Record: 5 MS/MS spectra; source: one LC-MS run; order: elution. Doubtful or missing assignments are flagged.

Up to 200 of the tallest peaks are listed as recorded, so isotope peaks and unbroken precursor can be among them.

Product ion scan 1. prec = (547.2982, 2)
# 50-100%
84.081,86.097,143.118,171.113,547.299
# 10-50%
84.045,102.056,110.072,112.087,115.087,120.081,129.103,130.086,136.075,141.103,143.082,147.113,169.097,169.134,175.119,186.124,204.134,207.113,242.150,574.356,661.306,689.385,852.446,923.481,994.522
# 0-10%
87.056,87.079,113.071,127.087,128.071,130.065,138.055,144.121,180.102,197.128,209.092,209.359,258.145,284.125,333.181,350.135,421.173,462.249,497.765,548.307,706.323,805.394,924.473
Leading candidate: VAAYDK(+57.02)LEK, 70%
Measured neutral mass: 1092.582 Da
Labelled peaks:
p(2+) 547.30
b2 171.11
a2 143.12
immonium L/I 86.10
immonium K-NH3 84.08
y1-H2O 129.10
immonium Y 136.08
y6 852.45
y7 923.48
y1 147.11
y5 689.39
b3 242.15
y4 574.36
y8 994.52
y1-NH3 130.09
immonium E-H2O 84.05
int. AA-CO 115.09
int. AA 143.08
immonium E 102.06
y8(2+) 497.77
a2 iso1 144.12
y7(2+) 462.25
y2-H2O 258.15
int. AYD 350.14
int. AAYD 421.17

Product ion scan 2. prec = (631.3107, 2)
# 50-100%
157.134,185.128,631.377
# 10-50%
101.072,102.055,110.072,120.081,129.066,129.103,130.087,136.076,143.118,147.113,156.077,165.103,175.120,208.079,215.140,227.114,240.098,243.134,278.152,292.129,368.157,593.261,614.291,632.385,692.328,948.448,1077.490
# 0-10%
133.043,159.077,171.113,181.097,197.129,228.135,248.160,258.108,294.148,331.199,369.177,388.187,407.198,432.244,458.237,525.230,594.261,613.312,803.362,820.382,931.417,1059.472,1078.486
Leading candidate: ALEQQVE(+57.02)EMK, 70%
Measured neutral mass: 1260.607 Da
Labelled peaks:
a2 157.13
b2 185.13
y1-H2O 129.10
y1 147.11
immonium E 102.06
y4 593.26
y5 692.33
immonium Q 101.07
y1-NH3 130.09
y2 278.15
y7 948.45
y8 1077.49
y6-NH3 803.36
y6 820.38
y7-NH3 931.42
y3 407.20
y8-H2O 1059.47
y8 iso1 1078.49
y4 iso1 594.26

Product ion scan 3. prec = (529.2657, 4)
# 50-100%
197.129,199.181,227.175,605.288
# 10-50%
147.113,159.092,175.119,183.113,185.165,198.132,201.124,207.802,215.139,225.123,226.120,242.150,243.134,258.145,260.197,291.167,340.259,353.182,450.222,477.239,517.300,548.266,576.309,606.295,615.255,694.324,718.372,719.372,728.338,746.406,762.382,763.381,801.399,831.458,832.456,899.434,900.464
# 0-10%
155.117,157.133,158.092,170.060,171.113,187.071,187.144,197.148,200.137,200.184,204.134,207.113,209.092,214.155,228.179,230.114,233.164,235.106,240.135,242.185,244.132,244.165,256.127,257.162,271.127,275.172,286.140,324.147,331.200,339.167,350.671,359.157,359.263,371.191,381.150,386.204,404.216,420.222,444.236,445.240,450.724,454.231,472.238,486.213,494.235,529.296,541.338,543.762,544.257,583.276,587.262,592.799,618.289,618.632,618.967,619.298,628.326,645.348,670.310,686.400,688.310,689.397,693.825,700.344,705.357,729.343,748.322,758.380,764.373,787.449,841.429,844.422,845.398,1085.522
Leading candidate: ELQLDKDSVWHGC(+57.02)GEVLK via the M+1 peak, 99%
Elemental formula: C92H145N25O30S; Backbone bonds with an ion: 11 of 17; Protein: Scm-like with four MBT domains protein 1 (SFMBT1, Q9UHJ3); Position in protein: 558-575; Measured neutral mass: 2113.034 Da (M+1 peak)
Labelled peaks:
y1 147.11
immonium W 159.09
a2 215.14
y7 762.38
y6(2+) 353.18
b2-H2O 225.12
y2 260.20
b2 243.13
y7 iso1 763.38
y8 899.43
y12(2+) iso1 694.32
y8(2+) 450.22
b16(3+) iso1 618.97
b16(3+) 618.63
y12(2+) 693.83
y3 359.26
b3 371.19
y8(2+) iso1 450.72
int. LDKD 472.24
int. DKD 359.16
y6 705.36
y9 1085.52
b16(3+) iso2 619.30
int. GEV 286.14
y10(2+) 592.80
y2-H2O 242.19

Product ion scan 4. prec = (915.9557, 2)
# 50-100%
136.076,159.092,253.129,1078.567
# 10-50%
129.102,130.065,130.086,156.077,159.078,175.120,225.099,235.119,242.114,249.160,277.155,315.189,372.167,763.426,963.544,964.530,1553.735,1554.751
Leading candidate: YITDC(+57.02)VDSLSLSTLSR via the M+1 peak, 90%
Elemental formula: C77H128N20O29S; Backbone bonds with an ion: 5 of 15; Protein: Zinc finger MYND domain-containing protein 10 (ZMYND10, O75800); Position in protein: 193-208; Measured neutral mass: 1829.897 Da (M+1 peak)
Labelled peaks:
immonium Y 136.08
y10 1078.57
a2 249.16
y7 763.43
y14 iso1 1554.75
y9 963.54
b2 277.16
y14 1553.74
y1 175.12

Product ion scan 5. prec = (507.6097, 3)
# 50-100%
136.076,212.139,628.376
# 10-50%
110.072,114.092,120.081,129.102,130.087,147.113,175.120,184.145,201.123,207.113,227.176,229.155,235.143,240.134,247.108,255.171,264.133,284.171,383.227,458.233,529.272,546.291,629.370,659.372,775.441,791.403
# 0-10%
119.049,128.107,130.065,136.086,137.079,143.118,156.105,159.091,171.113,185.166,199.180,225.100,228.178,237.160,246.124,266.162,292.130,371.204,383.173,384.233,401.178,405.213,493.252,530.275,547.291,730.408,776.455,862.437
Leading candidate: (+42.01)-VIQYLAYVASSHK, 90%
Elemental formula: C71H109N17O20; Backbone bonds with an ion: 10 of 12; Protein: Myosin-9 (MYH9, P35579); Position in protein: 187-199; Measured neutral mass: 1519.807 Da
Labelled peaks:
immonium Y 136.08
b3 383.23
a1 114.09
y5 529.27
b4 546.29
a2 227.18
immonium H 110.07
y2 284.17
y1-H2O 129.10
b2 255.17
y1-NH3 130.09
y4 458.23
y7 791.40
y1 147.11
b5 659.37
int. QY-CO 264.13
y5 iso1 530.28
b3 iso1 384.23
y8 862.44
int. QY 292.13
int. IQY 405.21
b6 730.41
y3 371.20
b4 iso1 547.29
int. VA-CO 143.12
b2-H2O 237.16
int. SH 225.10
immonium Y iso1 137.08
int. VA 171.11
y2-H2O 266.16
a2 iso1 228.18

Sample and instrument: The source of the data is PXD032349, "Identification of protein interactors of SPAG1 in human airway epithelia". The sample analysed here came from Homo sapiens. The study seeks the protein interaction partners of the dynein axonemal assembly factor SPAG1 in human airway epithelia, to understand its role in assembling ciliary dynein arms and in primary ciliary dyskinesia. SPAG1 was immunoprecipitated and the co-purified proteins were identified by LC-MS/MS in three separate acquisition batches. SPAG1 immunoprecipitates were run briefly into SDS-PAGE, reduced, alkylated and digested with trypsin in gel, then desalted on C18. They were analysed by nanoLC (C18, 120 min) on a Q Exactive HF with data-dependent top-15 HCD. The digesting enzyme was trypsin. Setup: Q Exactive HF, HCD.